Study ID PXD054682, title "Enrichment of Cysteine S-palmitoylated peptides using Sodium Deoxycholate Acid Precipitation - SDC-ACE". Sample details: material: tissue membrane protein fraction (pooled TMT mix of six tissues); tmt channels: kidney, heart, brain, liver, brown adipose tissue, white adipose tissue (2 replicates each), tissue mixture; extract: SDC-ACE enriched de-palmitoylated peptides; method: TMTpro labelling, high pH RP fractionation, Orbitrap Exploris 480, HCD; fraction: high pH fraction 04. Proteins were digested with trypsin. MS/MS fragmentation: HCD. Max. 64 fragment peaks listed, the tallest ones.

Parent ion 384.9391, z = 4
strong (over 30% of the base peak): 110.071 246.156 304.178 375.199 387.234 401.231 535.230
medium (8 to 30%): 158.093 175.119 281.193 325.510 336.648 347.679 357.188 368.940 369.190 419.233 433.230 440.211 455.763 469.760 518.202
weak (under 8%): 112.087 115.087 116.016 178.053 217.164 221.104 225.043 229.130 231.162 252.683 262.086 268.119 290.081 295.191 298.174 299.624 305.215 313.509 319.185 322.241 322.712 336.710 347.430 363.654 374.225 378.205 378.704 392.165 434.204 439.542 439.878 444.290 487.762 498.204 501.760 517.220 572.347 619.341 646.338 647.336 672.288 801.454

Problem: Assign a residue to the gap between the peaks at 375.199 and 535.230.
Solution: The spacing comes out at 160.031. That corresponds to cysteine (C) with carbamidomethylation, residue mass 160.031.

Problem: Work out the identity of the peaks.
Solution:
175.119 y1
246.156 y2
375.199 y3
535.230 y4
268.119 y4^2
672.288 y5
336.648 y5^2
231.162 b1^2
295.191 b2^2
433.230 b4^2
501.760 b5^2
158.093 y1-NH3
229.130 y2-NH3
357.188 y3-H2O
517.220 y4-H2O
518.202 y4-NH3
392.165 y6-H2O^2
572.347 b2-NH3
801.454 b4-CH4SO
368.940 parent-CH4SO^4
262.086 int C[+57.0215]E-CO
290.081 int C[+57.0215]E
110.071 imm(H)
112.087 imm(R-NH3)
305.215 whole tag
369.190 parent-CH4SO^4+i

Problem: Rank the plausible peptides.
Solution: [+304.2071]-RQM[+15.9949]EHC[+57.0215]EAR
Reliability: very strong

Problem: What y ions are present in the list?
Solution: y1, y2, y3, y4 and y5.

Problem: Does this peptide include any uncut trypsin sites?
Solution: The missed-cleavage count is 1, with no cut after R1.

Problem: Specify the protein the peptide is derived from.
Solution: Desmoplakin (Dsp, E9Q557, Mus musculus), residues 689 to 697.

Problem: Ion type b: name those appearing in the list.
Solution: b1, b2, b4 and b5.